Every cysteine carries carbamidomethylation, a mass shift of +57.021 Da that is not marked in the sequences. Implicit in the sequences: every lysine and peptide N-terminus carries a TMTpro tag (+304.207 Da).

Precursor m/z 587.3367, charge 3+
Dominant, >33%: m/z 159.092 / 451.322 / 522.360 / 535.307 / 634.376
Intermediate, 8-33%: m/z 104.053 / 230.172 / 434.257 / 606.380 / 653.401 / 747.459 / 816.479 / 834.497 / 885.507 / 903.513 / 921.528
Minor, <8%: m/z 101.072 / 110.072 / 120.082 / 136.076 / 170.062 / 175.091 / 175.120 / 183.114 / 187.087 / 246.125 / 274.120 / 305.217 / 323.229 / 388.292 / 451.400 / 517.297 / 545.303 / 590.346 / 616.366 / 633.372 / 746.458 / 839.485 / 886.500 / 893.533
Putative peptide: ETVLSSWMAK
Probability correct: 0.99
Chemical formula: C67[13C]14H132N14[15N]4O22S | Calculated mass: 1758.9835 Da | Precursor mass error: +2.7 ppm | Intensity explained: 86% | Bond coverage: 9 of 9 | Protein: Calcium-dependent secretion activator 1 (Cadps, Q80TJ1) | Location: 229-238 | Observed mass: 1758.988 Da | Order not shown by the fragments: none
Peak assignments: {"104.053": "Imm-M", "159.092": "Imm-W", "246.125": "internal-SW-28", "274.120": "internal-SW", "305.217": "cleaved tag", "434.257": "b1", "451.322": "y1", "517.297": "b2-18", "522.360": "y2", "535.307": "b2", "606.380": "a3", "616.366": "b3-18", "634.376": "b3", "653.401": "y3", "747.459": "b4", "816.479": "b5-18", "834.497": "b5", "839.485": "y4", "893.533": "a6", "903.513": "b6-18", "921.528": "b6"}

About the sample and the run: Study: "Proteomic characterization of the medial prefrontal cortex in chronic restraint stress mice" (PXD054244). Source species: Mus musculus. Chronic restraint stress was used to model depression in mice, and proteins of the medial prefrontal cortex were compared between stressed and control mice by TMT-labelled quantitative proteomics. Differential proteins were analysed for functional enrichment, pointing to synaptic function, autophagy and Wnt2b/beta-catenin signalling. Enzymatic digestion was performed using trypsin. Data were collected on Orbitrap Fusion Lumos.